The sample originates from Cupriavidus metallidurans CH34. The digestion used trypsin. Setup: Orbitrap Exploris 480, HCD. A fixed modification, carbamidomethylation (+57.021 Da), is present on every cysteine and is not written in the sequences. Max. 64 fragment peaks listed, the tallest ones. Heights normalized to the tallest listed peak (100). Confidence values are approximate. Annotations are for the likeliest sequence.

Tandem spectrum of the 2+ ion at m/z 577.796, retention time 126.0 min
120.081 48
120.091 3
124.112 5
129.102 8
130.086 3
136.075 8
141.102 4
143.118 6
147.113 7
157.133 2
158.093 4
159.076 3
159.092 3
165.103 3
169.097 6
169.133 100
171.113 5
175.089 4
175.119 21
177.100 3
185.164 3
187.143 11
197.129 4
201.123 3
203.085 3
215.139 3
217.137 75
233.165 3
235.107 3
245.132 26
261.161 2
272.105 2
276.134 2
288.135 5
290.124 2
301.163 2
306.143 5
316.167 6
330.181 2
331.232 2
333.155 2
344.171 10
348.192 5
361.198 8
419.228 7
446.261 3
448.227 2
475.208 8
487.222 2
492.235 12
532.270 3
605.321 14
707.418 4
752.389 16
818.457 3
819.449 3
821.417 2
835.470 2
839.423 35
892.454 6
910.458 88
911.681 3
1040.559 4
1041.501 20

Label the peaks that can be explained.
175.119: y1 +R; 361.198: y2 +W; 492.235: y3 +M; 605.321: y4 +L; 752.389: y5 +F; 839.423: y6 +S; 910.458: y7 +A; 1041.501: y8 +M; 245.132: b2 +LM; 316.167: b3 +A; 158.093: y1-NH3; 344.171: y2-NH3; 475.208: y3-NH3; 821.417: y6-H2O; 892.454: y7-H2O; 217.137: a2; 159.076: AS internal; 175.089: MA-CO internal; 203.085: MA internal; 233.165: FL-CO internal; 235.107: SF internal; 261.161: FL internal; 288.135: ASF-H2O internal; 306.143: ASF internal; 330.181: SFL-H2O internal; 348.192: SFL internal; 419.228: ASFL internal; 120.081: imm(F); 159.092: imm(W)

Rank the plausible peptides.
{"LMASFLMWR": "secure, 99%"}

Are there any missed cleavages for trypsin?
No missed sites.

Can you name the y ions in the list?
y1, y2, y3, y4, y5, y6, y7 and y8.

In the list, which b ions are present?
b2 and b3.